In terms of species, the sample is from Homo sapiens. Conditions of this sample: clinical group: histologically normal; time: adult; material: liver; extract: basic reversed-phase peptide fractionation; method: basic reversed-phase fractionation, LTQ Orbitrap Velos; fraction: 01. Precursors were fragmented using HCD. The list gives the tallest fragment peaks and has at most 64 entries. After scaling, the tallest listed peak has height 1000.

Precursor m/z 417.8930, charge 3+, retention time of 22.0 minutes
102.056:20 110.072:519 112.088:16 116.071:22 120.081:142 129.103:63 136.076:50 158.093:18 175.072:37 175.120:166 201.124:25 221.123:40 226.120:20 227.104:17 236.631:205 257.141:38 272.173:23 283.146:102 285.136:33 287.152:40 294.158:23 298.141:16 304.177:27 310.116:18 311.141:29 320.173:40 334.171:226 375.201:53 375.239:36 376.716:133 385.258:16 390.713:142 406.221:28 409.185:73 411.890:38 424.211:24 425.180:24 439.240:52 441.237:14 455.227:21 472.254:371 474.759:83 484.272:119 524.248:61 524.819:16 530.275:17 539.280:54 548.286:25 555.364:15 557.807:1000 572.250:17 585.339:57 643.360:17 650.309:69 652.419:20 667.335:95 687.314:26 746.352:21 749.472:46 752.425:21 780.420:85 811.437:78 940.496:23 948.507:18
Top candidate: HFRPELPAER
Certainty: 99%
Competing matches: n/a
Mods: none; Formula: C56H86N18O15; Calculated mass: 1250.6520 Da; Explained intensity: 79%; From protein: Amine oxidase [flavin-containing] A (MAOA, P21397); Protein positions: 282-291; Precursor neutral mass: 1250.657 Da; Residues the ladder does not order: P4-E5
Fragment matches:
175.120 → y1
375.201 → y3
472.254 → y4
236.631 → y4^2
585.339 → y5
811.437 → y7
406.221 → y7^2
484.272 → y8^2
557.807 → y9^2
285.136 → b2
441.237 → b3
221.123 → b3^2
667.335 → b5
334.171 → b5^2
780.420 → b6
390.713 → b6^2
439.240 → b7^2
948.507 → b8
474.759 → b8^2
539.280 → b9^2
158.093 → y1-NH3
455.227 → y4-NH3
424.211 → b3-NH3
650.309 → b5-NH3
530.275 → b9-H2O^2
257.141 → a2
752.425 → a6
411.890 → precursor-H2O^3
227.104 → int PE
298.141 → int PAE
304.177 → int FR
102.056 → imm. E
110.072 → imm. H
112.088 → imm. R-NH3
120.081 → imm. F